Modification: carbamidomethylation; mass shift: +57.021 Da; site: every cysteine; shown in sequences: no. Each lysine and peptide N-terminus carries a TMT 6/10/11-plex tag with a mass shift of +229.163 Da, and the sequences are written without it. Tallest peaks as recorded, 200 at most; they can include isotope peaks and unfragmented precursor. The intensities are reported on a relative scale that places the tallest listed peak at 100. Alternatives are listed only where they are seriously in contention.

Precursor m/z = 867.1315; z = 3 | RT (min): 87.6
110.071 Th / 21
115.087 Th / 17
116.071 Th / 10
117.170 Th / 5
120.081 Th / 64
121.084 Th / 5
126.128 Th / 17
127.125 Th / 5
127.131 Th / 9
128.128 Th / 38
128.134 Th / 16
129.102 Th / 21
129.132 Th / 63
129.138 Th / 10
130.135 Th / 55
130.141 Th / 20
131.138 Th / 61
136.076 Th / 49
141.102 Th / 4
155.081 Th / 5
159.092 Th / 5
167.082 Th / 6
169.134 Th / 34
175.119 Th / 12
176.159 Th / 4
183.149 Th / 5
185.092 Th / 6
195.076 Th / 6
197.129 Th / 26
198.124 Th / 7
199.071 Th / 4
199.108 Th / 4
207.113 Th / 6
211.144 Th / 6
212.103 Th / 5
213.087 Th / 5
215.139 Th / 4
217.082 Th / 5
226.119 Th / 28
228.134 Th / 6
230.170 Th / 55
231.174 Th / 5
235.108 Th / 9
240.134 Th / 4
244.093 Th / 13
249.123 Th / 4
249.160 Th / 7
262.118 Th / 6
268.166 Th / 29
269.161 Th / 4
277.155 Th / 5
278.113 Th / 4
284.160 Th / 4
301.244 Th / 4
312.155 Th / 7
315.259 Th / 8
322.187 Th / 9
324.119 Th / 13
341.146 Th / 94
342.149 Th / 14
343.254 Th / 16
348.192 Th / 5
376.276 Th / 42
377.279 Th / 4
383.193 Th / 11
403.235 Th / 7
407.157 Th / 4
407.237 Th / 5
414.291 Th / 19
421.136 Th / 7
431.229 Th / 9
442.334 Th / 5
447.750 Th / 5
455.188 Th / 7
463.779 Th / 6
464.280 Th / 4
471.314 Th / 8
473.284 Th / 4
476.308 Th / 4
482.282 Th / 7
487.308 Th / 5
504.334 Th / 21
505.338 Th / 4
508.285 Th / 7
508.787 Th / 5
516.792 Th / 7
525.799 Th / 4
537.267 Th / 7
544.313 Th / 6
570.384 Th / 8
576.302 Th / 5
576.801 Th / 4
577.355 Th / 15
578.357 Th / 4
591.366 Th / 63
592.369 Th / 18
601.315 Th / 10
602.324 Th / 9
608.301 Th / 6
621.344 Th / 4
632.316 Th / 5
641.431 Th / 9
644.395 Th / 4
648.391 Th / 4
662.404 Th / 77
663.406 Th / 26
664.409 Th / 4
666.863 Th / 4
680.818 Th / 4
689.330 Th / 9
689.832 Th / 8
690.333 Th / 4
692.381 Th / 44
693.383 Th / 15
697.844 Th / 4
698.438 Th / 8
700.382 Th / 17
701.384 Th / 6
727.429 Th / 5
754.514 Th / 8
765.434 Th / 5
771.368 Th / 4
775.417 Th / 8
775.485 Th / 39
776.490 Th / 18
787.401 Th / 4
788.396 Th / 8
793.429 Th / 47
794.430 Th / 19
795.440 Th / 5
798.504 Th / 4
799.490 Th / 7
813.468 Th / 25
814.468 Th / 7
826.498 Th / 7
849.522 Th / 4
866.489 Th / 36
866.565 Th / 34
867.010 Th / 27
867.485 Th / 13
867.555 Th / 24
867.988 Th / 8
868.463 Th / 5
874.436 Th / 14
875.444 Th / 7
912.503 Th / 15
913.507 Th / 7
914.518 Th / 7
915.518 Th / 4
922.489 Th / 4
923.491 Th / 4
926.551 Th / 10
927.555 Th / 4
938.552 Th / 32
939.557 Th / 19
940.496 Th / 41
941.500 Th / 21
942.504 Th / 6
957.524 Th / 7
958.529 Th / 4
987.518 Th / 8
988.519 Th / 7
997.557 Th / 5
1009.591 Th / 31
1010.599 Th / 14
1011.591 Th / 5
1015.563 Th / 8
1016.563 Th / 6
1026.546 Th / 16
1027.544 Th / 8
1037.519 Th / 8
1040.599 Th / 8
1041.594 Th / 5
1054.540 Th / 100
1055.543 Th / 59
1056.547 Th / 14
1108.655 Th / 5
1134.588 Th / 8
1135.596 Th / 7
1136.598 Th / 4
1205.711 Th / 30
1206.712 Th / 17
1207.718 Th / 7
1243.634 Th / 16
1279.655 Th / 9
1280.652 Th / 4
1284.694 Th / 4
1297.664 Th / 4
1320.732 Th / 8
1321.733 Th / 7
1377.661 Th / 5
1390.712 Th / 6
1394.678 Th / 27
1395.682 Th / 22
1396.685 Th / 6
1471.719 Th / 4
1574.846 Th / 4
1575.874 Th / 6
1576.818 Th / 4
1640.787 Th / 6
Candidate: LAYDTFNPQDPVAYLASQK
Estimated confidence: 0.99
Other candidates: none
PTMs: only the fixed ones
Molecular formula: C114[13C]8H185N25[15N]2O35
Mass error: -0.3 ppm
Matched intensity: 71%
Bond coverage: 17 of 18
Order not shown by the fragments: P8-Q9
Labelled peaks: y1 +K (376.276); y2 +Q (504.334); y3 +S (591.366); y4 +A (662.404); y5 +L (775.485); y6 +Y (938.552); y7 +A (1009.591); y8 +V (1108.655); y9 +P (1205.711); y10 +D (1320.732); b1 +L (343.254); b2 +A (414.291); b3 +Y (577.355); b4 +D (692.381); b5 +T (793.429); b6 +F (940.496); b7 +N (1054.540); b9 +PQ (1279.655); b10 +D (1394.678); y2-NH3 (487.308); y4-H2O (644.395); b5-H2O (775.417); b6-H2O (922.489); b7-NH3 (1037.519); b10-NH3 (1377.661); a1 (315.259); a5 (765.434); a6 (912.503); a7 (1026.546); internal-PV-CO (169.134); internal-DP-CO (185.092); internal-PV (197.129); internal-PQ-CO (198.124); internal-DT-H2O (199.071); internal-AY-CO (207.113); internal-NP (212.103); internal-DP (213.087); internal-DT (217.082); internal-PQ (226.119); internal-AY (235.108); internal-QD (244.093); internal-TF (249.123); internal-YL-CO (249.160); internal-FN (262.118); internal-PVA (268.166); internal-YL (277.155); internal-DPV (312.155); internal-PQD (341.146); internal-AYL (348.192); internal-DPVA (383.193); internal-PVAY (431.229); internal-NPQD (455.188); internal-PQDPV (537.267); internal-PVAYL (544.313); internal-PQDPVA (608.301); Imm-F (120.081); Imm-Y (136.076); tag ion (230.170); reporter ion (126.128); reporter ion (127.125); reporter ion (127.131); reporter ion (128.128); reporter ion (128.134); reporter ion (129.132); reporter ion (129.138); reporter ion (130.135); reporter ion (130.141); reporter ion (131.138); Imm-F M+1 (121.084); tag ion M+1 (231.174); internal-PQD M+1 (342.149); y1 M+1 (377.279); y2 M+1 (505.338); b3 M+1 (578.357); y3 M+1 (592.369); y4 M+1 (663.406); y4 M+2 (664.409); b4 M+1 (693.383); y5 M+1 (776.490); b5 M+1 (794.430); b5 M+2 (795.440); a6 M+1 (913.507); b6-H2O M+1 (923.491); y6 M+1 (939.557); b6 M+1 (941.500); b6 M+2 (942.504); y7 M+1 (1010.599); y7 M+2 (1011.591); a7 M+1 (1027.544); b7 M+1 (1055.543); b7 M+2 (1056.547); y9 M+1 (1206.712); y9 M+2 (1207.718); b9 M+1 (1280.652); y10 M+1 (1321.733); b10 M+1 (1395.682); b10 M+2 (1396.685)
Looks chimeric with: IQVQTDTLSSYFISNAEQGIR, 3+, precursor 867.12. Ions: y1 (175.119); b2 (471.314); y4 (473.284); b3 (570.384); y5 (602.324); b4 (698.438); y7 (787.401); b5 (799.490); y8 (874.436); b6 (914.518); y9 (987.518); b7 (1015.563); y10 (1134.588); y11 (1297.664); y13 (1471.719)

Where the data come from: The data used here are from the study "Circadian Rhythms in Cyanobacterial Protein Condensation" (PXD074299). Taxonomy: Synechococcus elongatus PCC 7942 = FACHB-805. Sample conditions: strain: PCC 7942; time: dawn; extract: insoluble pellet fraction. The proteins were cleaved with trypsin. How were the spectra acquired? On Orbitrap Fusion Lumos, using HCD.